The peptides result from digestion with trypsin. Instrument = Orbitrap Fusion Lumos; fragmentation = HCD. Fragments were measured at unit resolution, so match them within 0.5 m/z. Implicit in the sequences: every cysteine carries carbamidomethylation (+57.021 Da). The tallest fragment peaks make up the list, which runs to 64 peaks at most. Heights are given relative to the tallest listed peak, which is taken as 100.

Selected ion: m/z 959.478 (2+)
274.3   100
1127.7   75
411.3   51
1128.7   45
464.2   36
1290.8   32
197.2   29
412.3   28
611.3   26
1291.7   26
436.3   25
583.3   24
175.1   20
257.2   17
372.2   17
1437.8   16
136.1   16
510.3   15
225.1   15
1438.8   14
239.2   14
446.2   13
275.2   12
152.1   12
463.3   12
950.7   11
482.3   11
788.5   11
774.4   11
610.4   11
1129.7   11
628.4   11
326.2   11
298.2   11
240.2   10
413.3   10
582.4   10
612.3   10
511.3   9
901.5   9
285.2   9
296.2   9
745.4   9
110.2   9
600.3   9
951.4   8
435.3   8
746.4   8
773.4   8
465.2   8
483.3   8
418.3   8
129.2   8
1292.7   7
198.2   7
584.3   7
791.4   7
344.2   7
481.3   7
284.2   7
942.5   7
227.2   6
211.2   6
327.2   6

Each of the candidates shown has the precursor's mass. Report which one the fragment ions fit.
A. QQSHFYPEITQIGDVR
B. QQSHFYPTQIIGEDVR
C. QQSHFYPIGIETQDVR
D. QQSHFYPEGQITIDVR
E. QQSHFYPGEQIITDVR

Option A. The b and y ion matches total 13 for A, 11 for B, 10 for C, 11 for D and 10 for E.

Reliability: confident, 99%
Annotation: y1 (175.1) | y2 (274.3) | y4 (446.2) | y7 (788.5) | y8 (901.5) | y10 (1127.7) | y11 (1290.8) | y12 (1437.8) | b3 (344.2) | b4 (481.3) | b5 (628.4) | b6 (791.4) | y3-NH3 (372.2) | b2-H2O (239.2) | b3-H2O (326.2) | b4-H2O (463.3) | b4-NH3 (464.2) | b5-H2O (610.4) | b5-NH3 (611.3) | b6-H2O (773.4) | b6-NH3 (774.4) | a5 (600.3) | b2 or y2-NH3 (257.2) | precursor-H2O++ (950.7) | immonium H (110.2) | immonium Y (136.1) | b4-NH3 iso1 (465.2) | b5-NH3 iso1 (612.3) | y10 iso1 (1128.7) | y11 iso1 (1291.7) | y12 iso1 (1438.8)